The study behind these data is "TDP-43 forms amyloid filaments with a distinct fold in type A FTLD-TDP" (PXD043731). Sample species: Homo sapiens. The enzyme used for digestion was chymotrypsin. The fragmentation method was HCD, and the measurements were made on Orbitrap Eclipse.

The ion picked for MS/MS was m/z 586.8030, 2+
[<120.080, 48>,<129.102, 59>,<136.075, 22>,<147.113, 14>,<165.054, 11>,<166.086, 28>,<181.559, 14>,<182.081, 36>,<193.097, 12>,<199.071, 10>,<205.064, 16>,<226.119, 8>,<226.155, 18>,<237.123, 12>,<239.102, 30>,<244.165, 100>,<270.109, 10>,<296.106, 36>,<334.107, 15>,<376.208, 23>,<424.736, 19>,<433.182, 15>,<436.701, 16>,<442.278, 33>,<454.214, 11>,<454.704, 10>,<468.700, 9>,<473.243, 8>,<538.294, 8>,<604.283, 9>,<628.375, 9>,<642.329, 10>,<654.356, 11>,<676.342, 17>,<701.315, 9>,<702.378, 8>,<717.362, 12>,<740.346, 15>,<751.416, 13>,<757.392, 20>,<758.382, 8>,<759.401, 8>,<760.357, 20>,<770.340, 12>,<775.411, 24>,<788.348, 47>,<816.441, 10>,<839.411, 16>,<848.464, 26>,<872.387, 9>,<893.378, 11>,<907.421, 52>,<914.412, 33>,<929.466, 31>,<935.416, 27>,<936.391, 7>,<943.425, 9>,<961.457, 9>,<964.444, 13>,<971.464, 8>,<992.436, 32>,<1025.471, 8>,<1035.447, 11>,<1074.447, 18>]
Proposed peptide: DTAKGMLPDPK
Est. probability: 99%
Share of listed intensity explained: 22%
Neutral mass: 1171.591 Da
Peaks accounted for: 129.102 -> y1-H2O, 147.113 -> y1, 199.071 -> b2-H2O, 226.155 -> y2-H2O, 237.123 -> b5 2+, 244.165 -> y2, 270.109 -> b3-H2O, 473.243 -> b5, 604.283 -> b6, 717.362 -> b7, 757.392 -> y7